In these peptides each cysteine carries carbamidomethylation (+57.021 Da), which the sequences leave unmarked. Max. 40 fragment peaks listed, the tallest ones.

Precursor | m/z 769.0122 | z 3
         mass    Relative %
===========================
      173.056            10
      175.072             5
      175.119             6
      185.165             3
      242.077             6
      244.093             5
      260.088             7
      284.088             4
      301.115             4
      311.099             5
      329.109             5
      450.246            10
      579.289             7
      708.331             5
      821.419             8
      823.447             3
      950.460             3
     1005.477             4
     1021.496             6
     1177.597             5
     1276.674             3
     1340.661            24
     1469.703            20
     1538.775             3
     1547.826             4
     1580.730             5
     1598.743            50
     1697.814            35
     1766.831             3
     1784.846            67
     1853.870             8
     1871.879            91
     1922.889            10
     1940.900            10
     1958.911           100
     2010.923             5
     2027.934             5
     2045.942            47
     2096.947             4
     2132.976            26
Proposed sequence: GDSSSSSVEEYRAEIEEAGFR
Match confidence: 0.99
Modified residues: none | Elemental formula: C95H145N27O40 | Precursor error: +0.2 ppm | Bonds covered: 17 of 20 | Protein match: Demethylspheroidene O-methyltransferase (crtF1, A0ABY3YU44) | Stretches of unproven order: G1-D2, A18-F20
Fragment ions: y1 at 175.119, y4 at 450.246, y5 at 579.289, y6 at 708.331, y7 at 821.419, y8 at 950.460, y9 at 1021.496, y10 at 1177.597, y11 at 1340.661, y12 at 1469.703, y13 at 1598.743, y14 at 1697.814, y15 at 1784.846, y16 at 1871.879, y17 at 1958.911, y18 at 2045.942, y19 at 2132.976, b2 at 173.056, b3 at 260.088, y13-H2O at 1580.730, y15-H2O at 1766.831, y16-H2O at 1853.870, y17-H2O at 1940.900, y18-H2O at 2027.934, b3-H2O at 242.077, b4-H2O at 329.109, int SS at 175.072

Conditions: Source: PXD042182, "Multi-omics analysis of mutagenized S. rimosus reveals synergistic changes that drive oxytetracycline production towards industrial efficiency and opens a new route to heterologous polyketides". The origin of the sample is Streptomyces rimosus subsp. rimosus. The proteins had been digested by trypsin. Spectra from Q Exactive HF. The software merged each recognised isotope cluster into one peak at charge 1.